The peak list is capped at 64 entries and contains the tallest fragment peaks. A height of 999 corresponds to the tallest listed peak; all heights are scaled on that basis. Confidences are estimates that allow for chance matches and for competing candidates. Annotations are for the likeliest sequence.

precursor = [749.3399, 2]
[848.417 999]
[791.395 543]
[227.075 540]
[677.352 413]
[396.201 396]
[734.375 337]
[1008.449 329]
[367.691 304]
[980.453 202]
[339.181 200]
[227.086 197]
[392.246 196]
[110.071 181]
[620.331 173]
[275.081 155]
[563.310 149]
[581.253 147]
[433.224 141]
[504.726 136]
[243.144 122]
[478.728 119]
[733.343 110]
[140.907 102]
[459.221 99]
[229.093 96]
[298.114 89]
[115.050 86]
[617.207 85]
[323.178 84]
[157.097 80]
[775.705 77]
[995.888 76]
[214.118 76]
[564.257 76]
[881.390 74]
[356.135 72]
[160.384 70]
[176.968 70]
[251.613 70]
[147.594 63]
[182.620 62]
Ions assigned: 848.42 [b9] | 791.40 [b8] | 677.35 [b6] | 734.38 [b7] | 1008.45 [b10] | 980.45 [a10] | 392.25 [b1] | 620.33 [b5] | 275.08 [int. GGC[Carbamidomethyl]] | 563.31 [b4] | 229.09 [int. GGGG] | 115.05 [int. GG] | 157.10 [int. GV] | 214.12 [int. GGV]
Possible identities:
1) [TMTpro]-SGGGGGGGGC[Carbamidomethyl]GGGGGVS (confident)
Monoisotopic mass: 1496.6599 Da
Precursor error: +3.6 ppm
Order not fixed by the main ion series: G11-S17

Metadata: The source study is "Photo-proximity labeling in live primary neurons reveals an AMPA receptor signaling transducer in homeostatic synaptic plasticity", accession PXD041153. Taxonomy: Rattus norvegicus. Sample details: material: primary neurons. The proteins underwent trypsin digestion. MS instrument: Orbitrap Exploris 480. Note that fragments of known charge are reported as if singly charged.